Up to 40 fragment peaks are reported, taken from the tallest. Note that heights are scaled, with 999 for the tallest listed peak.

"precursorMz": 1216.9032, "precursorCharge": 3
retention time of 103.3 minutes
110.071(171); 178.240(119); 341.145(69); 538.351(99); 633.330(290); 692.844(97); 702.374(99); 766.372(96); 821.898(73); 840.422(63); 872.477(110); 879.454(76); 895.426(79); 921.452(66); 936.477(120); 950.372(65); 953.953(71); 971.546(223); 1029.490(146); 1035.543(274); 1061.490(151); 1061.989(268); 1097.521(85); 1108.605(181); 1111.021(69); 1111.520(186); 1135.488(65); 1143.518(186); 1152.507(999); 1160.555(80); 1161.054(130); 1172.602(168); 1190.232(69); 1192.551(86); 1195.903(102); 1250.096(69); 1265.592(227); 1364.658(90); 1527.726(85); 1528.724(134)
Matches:
1. [TMTpro]-GM[Oxidation]QELGVHPDQETYTDYVIPC[Carbamidomethyl]FDSVNSAR (0.90)
Modifications: a TMTpro tag on the N-terminus, oxidation on M2 and carbamidomethylation on C21
Molecular formula: C151[13C]7H239N39[15N]2O54S2
Calculated mass: 3647.6833 Da
Precursor error: +1.2 ppm
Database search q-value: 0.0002
Neutral mass: 3647.688 Da
Fragment matches: y6 at 633.330; y8 at 895.426; y10 at 1152.507; y11 at 1265.592; y12 at 1364.658; y13 at 1527.726; b4 at 766.372; b5 at 879.454; b6 at 936.477; b7 at 1035.543; b8 at 1172.602; b10 2+ at 692.844; b16 2+ at 1061.490; b18 2+ at 1192.551; y10-NH3 at 1135.488; b4-CH4SO at 702.374; b6-CH4SO at 872.477; b7-CH4SO at 971.546; b8-CH4SO at 1108.605; int(PDQ) at 341.145; imm(H) at 110.071; b16 2+ isotope at 1061.989; y13 isotope at 1528.724

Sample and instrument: The origin of the sample is Homo sapiens. Sample conditions: strain: GSC456; material: glioblastoma stem cells; health: glioblastoma; fraction: 04. Proteolytic enzyme: trypsin. Instrument and fragmentation method: Orbitrap Fusion Lumos, HCD.